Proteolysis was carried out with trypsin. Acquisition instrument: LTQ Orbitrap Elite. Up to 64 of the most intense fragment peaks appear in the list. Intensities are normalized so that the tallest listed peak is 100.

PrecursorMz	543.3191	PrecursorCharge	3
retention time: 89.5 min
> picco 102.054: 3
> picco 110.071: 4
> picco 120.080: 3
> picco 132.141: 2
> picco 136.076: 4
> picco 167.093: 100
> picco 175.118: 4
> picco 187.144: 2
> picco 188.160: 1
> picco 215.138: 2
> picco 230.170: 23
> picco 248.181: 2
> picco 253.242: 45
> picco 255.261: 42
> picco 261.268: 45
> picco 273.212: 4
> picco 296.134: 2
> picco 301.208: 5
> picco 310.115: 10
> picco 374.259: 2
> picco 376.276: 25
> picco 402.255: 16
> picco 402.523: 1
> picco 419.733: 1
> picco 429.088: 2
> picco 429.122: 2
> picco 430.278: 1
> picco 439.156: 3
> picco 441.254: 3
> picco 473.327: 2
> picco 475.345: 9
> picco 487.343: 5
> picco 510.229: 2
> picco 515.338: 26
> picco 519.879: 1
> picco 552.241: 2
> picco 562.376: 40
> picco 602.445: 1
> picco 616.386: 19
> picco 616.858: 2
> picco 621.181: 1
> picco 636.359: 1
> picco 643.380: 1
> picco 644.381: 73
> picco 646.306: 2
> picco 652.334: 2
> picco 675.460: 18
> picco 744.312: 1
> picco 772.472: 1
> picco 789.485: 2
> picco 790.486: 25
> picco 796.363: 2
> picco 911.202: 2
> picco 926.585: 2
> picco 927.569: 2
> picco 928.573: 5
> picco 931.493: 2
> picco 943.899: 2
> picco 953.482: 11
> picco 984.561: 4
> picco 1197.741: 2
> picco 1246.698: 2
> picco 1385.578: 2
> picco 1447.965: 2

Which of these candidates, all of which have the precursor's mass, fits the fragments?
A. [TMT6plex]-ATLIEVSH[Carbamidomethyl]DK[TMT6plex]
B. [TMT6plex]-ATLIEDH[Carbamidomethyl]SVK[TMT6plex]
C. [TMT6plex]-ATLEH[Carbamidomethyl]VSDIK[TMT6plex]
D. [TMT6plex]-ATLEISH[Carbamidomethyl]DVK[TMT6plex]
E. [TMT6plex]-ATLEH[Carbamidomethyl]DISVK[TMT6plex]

E = [TMT6plex]-ATLEH[Carbamidomethyl]DISVK[TMT6plex]. Matched b and y ions stand at 4 for A, 6 for B, 8 for C, 7 for D and 12 for E.

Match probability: 0.90
Interpreted peaks:
m/z 102.05: immonium E
m/z 110.07: immonium H
m/z 187.14: internal TL-28
m/z 215.14: internal TL
m/z 230.17: cleaved tag
m/z 273.21: a1
m/z 301.21: b1
m/z 310.12: internal H[Carbamidomethyl]D
m/z 374.26: a2
m/z 376.28: y1
m/z 402.26: b2
m/z 419.73: b5^2
m/z 439.16: internal EH[Carbamidomethyl]D
m/z 475.35: y2
m/z 487.34: a3
m/z 510.23: internal H[Carbamidomethyl]DIS
m/z 515.34: b3
m/z 552.24: internal LEH[Carbamidomethyl]D
m/z 562.38: y3
m/z 616.39: a4
m/z 644.38: b4
m/z 675.46: y4
m/z 772.47: y5-18
m/z 790.49: y5
m/z 953.48: b6
m/z 984.56: y6